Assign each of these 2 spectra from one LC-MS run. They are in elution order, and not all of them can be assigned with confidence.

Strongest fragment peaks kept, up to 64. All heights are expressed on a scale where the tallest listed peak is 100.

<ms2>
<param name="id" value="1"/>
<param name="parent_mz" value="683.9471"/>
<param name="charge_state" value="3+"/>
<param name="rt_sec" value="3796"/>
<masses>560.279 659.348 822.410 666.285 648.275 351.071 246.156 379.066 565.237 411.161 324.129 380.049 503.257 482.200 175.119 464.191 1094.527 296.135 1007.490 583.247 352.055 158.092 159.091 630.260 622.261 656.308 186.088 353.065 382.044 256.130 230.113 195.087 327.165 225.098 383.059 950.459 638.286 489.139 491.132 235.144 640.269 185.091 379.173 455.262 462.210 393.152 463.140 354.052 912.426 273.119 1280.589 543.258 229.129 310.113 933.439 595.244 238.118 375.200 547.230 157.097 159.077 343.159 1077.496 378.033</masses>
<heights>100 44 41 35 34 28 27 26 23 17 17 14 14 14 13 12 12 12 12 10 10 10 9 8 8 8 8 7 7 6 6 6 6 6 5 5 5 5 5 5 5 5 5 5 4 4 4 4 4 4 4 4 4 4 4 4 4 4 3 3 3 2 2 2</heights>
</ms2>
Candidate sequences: no peptide assigned

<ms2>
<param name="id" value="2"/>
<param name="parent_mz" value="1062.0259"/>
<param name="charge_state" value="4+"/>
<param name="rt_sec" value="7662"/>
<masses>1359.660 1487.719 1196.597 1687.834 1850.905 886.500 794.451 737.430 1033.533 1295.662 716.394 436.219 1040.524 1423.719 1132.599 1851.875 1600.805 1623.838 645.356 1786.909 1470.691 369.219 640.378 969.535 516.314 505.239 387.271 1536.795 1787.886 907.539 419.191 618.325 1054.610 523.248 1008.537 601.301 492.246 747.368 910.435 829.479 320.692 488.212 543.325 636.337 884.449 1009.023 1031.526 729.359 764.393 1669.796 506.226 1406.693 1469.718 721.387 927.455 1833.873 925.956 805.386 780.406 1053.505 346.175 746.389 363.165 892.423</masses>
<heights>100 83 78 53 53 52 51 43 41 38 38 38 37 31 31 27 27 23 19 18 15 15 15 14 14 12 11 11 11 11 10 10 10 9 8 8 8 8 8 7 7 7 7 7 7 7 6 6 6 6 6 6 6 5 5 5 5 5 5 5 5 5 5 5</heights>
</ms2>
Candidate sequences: not identified

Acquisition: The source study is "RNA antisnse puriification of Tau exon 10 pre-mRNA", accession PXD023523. organism=Homo sapiens. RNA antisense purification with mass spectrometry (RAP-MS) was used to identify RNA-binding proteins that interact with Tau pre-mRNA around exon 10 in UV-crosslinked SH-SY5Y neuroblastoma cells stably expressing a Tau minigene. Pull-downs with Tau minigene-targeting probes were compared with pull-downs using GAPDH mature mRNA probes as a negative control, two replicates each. Sample details: strain: SH-SY5Y; material: cells; genotype: stably expressing Tau minigene; treatment: Tau minigene pre-mRNA probe pull-down; extract: RNA antisense purification after UV crosslinking. The digestion used trypsin. The measurements used Q Exactive HF as the mass spectrometer and HCD for fragmentation.